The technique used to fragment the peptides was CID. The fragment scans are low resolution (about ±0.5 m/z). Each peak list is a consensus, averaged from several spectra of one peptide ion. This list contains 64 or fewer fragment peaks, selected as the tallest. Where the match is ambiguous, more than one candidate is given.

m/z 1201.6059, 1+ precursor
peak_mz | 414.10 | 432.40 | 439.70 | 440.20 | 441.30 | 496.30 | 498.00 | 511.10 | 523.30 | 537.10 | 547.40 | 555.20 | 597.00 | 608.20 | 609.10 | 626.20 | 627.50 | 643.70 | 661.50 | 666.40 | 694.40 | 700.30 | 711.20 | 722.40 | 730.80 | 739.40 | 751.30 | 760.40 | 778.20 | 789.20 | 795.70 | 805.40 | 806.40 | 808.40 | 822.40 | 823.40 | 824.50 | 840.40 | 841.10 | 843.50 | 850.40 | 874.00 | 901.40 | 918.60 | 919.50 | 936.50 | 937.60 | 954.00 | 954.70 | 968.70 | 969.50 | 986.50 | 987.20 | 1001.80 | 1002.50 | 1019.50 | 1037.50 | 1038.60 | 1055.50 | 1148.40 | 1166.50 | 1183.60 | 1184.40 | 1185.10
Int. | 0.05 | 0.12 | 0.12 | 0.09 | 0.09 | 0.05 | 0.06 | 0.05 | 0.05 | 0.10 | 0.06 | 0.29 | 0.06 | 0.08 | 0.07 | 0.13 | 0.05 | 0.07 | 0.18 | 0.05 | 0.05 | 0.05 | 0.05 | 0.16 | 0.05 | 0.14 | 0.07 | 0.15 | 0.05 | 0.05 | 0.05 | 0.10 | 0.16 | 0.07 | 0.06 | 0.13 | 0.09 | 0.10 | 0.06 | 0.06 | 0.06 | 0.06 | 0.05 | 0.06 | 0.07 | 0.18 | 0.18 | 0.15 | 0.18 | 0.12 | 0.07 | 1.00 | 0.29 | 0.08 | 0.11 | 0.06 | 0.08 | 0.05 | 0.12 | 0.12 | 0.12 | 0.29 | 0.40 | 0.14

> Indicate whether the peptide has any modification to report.
No, nothing to report.

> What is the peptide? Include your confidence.
SQPEVNDAITK
Match confidence: 99%
Next best: none

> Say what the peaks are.
432.40	y4
661.50	y6
760.40	y7
986.50	y9
1055.50	b10
823.40	b8-H2O
936.50	b9-H2O
1183.60	parent-H2O
1184.40	parent-NH3

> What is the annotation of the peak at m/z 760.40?
That's y7 at m/z 760.40, in other words the last 7 residues (VNDAITK), charge 1+.

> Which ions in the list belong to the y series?
y4, y6, y7 and y9.